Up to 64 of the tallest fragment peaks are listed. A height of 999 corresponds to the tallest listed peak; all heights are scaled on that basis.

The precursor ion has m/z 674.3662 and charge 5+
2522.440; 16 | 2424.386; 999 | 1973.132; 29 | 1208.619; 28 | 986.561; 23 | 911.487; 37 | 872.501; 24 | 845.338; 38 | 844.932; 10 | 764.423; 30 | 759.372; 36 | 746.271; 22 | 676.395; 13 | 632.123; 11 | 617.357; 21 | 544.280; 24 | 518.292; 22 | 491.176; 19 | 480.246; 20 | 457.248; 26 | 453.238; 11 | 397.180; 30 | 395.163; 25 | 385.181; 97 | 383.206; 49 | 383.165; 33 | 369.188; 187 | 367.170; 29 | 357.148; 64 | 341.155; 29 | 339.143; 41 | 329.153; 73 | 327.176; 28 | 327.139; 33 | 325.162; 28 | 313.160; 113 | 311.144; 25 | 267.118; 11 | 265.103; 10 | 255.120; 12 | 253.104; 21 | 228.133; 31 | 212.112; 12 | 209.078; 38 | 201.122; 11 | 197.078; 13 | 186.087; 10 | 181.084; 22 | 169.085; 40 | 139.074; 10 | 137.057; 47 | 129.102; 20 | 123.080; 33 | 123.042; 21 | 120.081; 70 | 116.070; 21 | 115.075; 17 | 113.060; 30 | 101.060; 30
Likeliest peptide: NAIDDGC[+57.0215]VVPGAGAVEVALAEALIKYKPSVKGR - 60%
Interpreted peaks:
186.09,b2
228.13,internal-GAV
397.18,b4-NH3
746.27,b7
845.34,b8
1208.62,b25-H2O++
2424.39,y24

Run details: Species listed for the study: Homo sapiens and Mus musculus. The sample: method: HCD, Orbitrap MS/MS peak list (MaxQuant). Proteins were subjected to digestion with trypsin. Note that fragments of known charge are reported as if singly charged.